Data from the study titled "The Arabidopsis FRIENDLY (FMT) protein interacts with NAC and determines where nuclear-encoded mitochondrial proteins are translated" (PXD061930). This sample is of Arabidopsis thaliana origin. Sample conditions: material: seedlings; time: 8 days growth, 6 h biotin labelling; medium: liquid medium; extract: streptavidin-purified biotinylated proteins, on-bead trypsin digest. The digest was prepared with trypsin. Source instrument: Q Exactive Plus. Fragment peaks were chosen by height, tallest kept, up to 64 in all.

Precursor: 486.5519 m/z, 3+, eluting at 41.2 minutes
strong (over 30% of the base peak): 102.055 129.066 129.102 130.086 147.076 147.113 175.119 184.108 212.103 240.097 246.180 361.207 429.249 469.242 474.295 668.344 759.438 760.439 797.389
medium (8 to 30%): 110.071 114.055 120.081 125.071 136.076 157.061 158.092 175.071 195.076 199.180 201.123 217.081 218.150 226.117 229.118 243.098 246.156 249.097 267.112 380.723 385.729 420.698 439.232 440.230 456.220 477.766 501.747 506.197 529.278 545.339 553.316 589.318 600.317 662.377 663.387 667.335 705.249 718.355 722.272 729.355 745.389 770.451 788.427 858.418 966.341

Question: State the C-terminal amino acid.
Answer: Lysine [K].

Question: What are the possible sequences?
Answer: EQEHTDEDLDVK
Confidence: almost certain, 99%
Lower-ranked matches: none

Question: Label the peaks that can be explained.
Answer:
147.113	y1+ +K
246.180	y2+ +V
361.207	y3+ +D
474.295	y4+ +L
589.318	y5+ +D
718.355	y6+ +E
129.102	y1-H2O+
130.086	y1-NH3+
240.097	b2-H2O+
506.197	b4-H2O+
722.272	b6-H2O+
966.341	b8-H2O+
102.055	a1+
110.071	imm. H

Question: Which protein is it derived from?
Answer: Survival protein SurE-like phosphatase/nucleotidase domain-containing protein (At1g72880, A0A178WAH4), residues 336 to 347; number of other genes with the same peptide: 1.